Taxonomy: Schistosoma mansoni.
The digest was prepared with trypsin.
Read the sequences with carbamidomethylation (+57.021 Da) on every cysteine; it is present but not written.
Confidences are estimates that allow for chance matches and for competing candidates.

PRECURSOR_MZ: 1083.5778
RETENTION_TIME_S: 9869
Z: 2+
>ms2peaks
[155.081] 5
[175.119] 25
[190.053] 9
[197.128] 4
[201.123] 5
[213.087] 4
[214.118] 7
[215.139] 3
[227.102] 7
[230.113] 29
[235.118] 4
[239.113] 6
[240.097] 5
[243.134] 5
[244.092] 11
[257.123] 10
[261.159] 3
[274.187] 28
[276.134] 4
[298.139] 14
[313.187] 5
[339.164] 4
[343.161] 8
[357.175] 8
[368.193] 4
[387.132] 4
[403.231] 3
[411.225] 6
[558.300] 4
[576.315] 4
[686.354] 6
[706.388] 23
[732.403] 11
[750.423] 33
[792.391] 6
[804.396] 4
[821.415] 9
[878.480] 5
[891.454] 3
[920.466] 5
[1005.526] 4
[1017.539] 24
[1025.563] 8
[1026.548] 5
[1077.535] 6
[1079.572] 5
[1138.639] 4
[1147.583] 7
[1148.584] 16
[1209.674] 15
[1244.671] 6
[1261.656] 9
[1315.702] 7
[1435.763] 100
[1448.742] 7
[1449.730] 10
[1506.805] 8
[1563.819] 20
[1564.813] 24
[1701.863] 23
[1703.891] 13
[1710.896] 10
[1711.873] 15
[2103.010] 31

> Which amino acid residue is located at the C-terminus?
Arginine [R].

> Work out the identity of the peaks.
175.119	y1 +R
403.231	y3 +ID
750.423	y6 +PHL
878.480	y7 +Q
1025.563	y8 +F
1138.639	y9 +L
1209.674	y10 +A
1435.763	y12 +PE
1506.805	y13 +A
1563.819	y14 +G
1710.896	y15 +F
1005.526	y18^2+ +GEL
214.118	b3 +VGG
343.161	b4 +E
244.092	GGE internal
276.134	FGA internal
298.139	APE internal
357.175	GGEL internal
411.225	PEAL internal
576.315	PHLID internal
686.354	PEALFQ internal
1564.813	y14 isotope

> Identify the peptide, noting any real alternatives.
VGGELFGAPEALFQPHLIDR - fairly high

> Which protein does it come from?
Actin-related protein 2 (A0A3Q0KJR3), residues 275 to 294 (not unique: other genes encoding it, 1).